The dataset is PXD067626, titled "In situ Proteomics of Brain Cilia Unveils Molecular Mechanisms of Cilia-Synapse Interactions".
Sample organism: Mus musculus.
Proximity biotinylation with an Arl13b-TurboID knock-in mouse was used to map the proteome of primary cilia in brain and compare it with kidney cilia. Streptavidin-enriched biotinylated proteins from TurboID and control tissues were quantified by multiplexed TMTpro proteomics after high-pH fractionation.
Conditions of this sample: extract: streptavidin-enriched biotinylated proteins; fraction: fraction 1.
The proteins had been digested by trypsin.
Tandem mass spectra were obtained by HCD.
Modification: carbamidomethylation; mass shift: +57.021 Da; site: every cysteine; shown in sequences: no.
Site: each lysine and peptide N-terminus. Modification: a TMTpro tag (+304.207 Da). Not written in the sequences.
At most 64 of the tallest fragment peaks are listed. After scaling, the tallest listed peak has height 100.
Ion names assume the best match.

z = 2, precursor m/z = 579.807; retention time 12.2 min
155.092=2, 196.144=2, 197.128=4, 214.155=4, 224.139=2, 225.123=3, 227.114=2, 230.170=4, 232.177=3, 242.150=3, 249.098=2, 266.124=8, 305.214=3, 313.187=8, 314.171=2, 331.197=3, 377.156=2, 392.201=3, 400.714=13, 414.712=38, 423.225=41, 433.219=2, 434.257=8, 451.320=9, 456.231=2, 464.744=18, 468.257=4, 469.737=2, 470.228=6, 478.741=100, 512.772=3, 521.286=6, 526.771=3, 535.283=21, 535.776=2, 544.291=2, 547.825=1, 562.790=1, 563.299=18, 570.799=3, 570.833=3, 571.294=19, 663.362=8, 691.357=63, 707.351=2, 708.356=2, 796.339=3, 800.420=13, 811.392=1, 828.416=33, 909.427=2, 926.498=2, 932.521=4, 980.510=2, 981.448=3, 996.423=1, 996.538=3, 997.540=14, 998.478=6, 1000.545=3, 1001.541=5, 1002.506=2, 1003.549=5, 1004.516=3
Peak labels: 214.155 = int(QL-CO) | 242.150 = int(QL) | 266.124 = int(QH) | 305.214 = intact tag | 313.187 = y3-H2O | 314.171 = y3-NH3 | 331.197 = y3 | 414.712 = b4++ | 434.257 = b1 | 468.257 = y4 | 469.737 = b5-H2O++ | 470.228 = b5-NH3++ | 478.741 = b5++ | 526.771 = b6-NH3++ | 535.283 = b6++ | 563.299 = b2 | 570.799 = parent-H2O++ | 571.294 = parent-NH3++ | 663.362 = a3 | 691.357 = b3 | 707.351 = y6-H2O | 800.420 = a4 | 811.392 = b4-NH3 | 828.416 = b4
Rank 1: EEQHQLA [98%]
Modifications: only the fixed ones; Calculated mass: 1157.6001 Da; Intensity explained: 66%; Observed mass: 1157.599 Da; Peptide ends: one end was not made by the enzyme; Order not fixed by the main ion series: none